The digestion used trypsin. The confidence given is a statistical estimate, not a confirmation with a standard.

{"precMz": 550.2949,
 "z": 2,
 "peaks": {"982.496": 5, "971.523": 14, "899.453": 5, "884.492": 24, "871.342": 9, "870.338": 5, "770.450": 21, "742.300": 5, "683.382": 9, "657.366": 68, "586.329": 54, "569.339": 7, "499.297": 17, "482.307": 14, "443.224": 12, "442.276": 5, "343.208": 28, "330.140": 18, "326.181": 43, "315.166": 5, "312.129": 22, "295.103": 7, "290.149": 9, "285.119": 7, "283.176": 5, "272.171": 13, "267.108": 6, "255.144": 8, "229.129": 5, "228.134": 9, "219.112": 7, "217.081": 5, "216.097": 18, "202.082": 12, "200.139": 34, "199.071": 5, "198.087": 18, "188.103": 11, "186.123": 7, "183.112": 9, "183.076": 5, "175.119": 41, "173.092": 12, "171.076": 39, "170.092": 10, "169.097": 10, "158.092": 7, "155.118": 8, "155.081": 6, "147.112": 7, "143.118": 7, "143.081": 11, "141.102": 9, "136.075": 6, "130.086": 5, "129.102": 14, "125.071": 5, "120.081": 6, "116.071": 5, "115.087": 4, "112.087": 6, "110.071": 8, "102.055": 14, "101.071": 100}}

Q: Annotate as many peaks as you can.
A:
175.119: y1
343.208: y3
442.276: y4
499.297: y5
586.329: y6
657.366: y7
770.450: y8
884.492: y9
971.523: y10
216.097: b2
330.140: b3
443.224: b4
158.092: y1-NH3
229.129: y2-NH3
326.181: y3-NH3
198.087: b2-H2O
312.129: b3-H2O
101.071: a1
188.103: a2
141.102: int PA-CO
169.097: int PA
200.139: int NL-CO
202.082: int SN
228.134: int NL
315.166: int SNL
112.087: immonium R-NH3

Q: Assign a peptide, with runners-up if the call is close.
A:
* [+57.0215]-ASNLASGVPAR	90%

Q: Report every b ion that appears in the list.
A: b2, b3 and b4.

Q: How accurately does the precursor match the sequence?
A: The m/z calculates to 550.2964, so the error is -2.7 ppm.